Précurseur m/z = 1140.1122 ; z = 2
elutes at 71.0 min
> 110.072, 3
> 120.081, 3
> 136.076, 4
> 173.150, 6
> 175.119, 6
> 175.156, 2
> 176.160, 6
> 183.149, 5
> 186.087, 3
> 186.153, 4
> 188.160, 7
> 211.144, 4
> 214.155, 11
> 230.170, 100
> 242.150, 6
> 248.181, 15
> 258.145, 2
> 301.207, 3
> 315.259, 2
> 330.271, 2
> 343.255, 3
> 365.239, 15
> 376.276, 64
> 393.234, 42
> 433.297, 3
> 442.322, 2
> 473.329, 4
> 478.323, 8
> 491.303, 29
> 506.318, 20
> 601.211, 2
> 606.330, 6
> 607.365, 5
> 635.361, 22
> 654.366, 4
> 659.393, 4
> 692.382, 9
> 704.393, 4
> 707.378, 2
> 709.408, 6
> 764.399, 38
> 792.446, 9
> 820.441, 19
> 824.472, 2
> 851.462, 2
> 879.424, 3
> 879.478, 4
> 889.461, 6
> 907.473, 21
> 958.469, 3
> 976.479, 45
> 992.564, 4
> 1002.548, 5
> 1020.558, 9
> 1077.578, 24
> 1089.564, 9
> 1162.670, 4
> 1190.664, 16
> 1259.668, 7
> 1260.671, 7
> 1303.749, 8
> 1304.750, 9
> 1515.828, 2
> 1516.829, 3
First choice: [TMT6plex]-YIEGQSIGIIPDGTDDK[TMT6plex] (0.99)
Modified residues: a TMT 6/10/11-plex tag on the N-terminus and a TMT 6/10/11-plex tag on K17 | Monoisotopic mass: 2278.2098 Da | Mass error: +0.0 ppm | Bonds covered: 16 of 16 | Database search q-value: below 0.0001 | Protein's organism: Synechococcus elongatus | Observed mass: 2278.210 Da
Matched peaks:
ion	m/z
imm Y	136.076
int(IP-CO)	183.149
int(GQ)	186.087
int(IP)	211.144
cleaved tag	230.170
int(SIG)	258.145
a1	365.239
y1	376.276
b1	393.234
a2	478.323
y2	491.303
b2	506.318
int(PDGTDD)	601.211
y3	606.330
a3	607.365
b3	635.361
b4	692.382
y4	707.378
y5	764.399
a5	792.446
b5	820.441
y6	879.424
a6	879.478
b6-H2O	889.461
b6	907.473
y7-H2O	958.469
y7	976.479
a7	992.564
b7-H2O	1002.548
b7	1020.558
b8	1077.578
y8	1089.564
a9	1162.670
b9	1190.664
y10	1259.668
y10 isotope	1260.671
b10	1303.749
b10 isotope	1304.750
b12	1515.828
b12 isotope	1516.829

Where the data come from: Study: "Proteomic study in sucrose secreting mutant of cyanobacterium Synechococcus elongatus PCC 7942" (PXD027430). This sample is of Synechococcus elongatus PCC 7942 = FACHB-805 origin. Protein pellets digested with trypsin in ammonium bicarbonate/trifluoroethanol after TCEP/iodoacetamide; C18 StageTip cleanup; TMT labelling, pooled, SepPak cleanup; nanoLC C18 125 min gradient; Q Exactive HF-X, top-10 HCD. Sample details: strain: PCC 7942. Protein digestion was performed with trypsin.